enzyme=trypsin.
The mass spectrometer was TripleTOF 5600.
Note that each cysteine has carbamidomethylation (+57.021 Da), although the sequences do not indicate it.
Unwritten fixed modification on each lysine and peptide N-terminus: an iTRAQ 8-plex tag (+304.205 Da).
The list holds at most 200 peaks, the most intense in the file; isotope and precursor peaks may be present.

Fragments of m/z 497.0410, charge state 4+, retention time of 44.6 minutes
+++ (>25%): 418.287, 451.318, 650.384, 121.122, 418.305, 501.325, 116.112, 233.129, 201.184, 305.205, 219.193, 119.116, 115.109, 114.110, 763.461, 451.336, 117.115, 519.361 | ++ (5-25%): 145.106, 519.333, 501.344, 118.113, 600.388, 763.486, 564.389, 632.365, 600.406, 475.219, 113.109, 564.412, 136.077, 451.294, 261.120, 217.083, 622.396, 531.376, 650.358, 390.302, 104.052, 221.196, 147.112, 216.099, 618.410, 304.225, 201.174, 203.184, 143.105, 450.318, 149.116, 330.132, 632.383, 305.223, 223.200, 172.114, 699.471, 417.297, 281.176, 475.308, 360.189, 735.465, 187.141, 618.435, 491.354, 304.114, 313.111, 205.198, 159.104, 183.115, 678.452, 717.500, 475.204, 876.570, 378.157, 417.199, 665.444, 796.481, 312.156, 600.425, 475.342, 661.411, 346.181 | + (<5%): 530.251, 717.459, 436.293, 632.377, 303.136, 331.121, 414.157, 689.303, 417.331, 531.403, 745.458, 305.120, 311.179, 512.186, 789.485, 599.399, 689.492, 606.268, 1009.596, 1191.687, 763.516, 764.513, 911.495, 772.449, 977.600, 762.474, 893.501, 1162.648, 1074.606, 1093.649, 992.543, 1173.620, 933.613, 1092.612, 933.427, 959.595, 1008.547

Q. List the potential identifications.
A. LTMLLTDSQNIK
Estimated probability: 0.99
Close rivals: none

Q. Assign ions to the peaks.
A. [(451.32, "y1 +K"), (564.41, "y2 +I"), (678.45, "y3 +N"), (893.50, "y5 +SQ"), (1008.55, "y6 +D"), (418.31, "b1 +L"), (519.33, "b2 +T"), (650.38, "b3 +M"), (763.46, "b4 +L"), (876.57, "b5 +L"), (977.60, "b6 +T"), (1092.61, "b7 +D"), (661.41, "y3-NH3"), (789.49, "y4-NH3"), (501.33, "b2-H2O"), (632.38, "b3-H2O"), (745.46, "b4-H2O"), (959.60, "b6-H2O"), (1074.61, "b7-H2O"), (390.30, "a1"), (491.35, "a2"), (622.40, "a3"), (735.47, "a4"), (304.11, "int(TDS)"), (313.11, "int(DSQ-H2O)"), (331.12, "int(DSQ)"), (346.18, "int(TML)"), (417.20, "int(LTDS)"), (104.05, "imm(M)"), (113.11, "reporter"), (114.11, "reporter"), (115.11, "reporter"), (116.11, "reporter"), (117.12, "reporter"), (118.11, "reporter"), (119.12, "reporter"), (121.12, "reporter")]
Probably co-isolated: LISVPYVDMTLK, 4+, precursor 497.54. Ions: b2 531.38, b3 618.41, y3 665.44, y4 796.48, b8 1191.69